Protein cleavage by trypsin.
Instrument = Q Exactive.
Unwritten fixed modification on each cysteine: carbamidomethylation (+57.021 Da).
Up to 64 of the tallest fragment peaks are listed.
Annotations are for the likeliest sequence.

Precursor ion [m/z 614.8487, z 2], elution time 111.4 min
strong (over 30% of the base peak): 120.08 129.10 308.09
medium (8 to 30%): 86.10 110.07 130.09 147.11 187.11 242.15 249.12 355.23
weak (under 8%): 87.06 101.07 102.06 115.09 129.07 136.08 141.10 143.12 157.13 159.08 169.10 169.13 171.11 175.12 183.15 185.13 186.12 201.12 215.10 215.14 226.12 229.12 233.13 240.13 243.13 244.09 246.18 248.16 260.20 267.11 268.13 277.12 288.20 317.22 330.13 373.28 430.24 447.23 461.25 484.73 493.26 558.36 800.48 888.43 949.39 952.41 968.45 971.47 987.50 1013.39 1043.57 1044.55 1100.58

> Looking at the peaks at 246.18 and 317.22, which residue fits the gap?
A residue mass of 71.04, that of alanine (A), matches the observed gap of 71.04.

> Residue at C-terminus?
K, lysine.

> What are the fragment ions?
ion	m/z
y1	147.11
y2	246.18
y3	317.22
y5	558.36
y7	800.48
y9	1043.57
b2	186.12
y1-H2O	129.10
y1-NH3	130.09
b2-NH3	169.10
Imm-L/I	86.10
Imm-Q	101.07
Imm-E	102.06

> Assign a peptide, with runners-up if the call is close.
GKDQELLQAVK [0.99]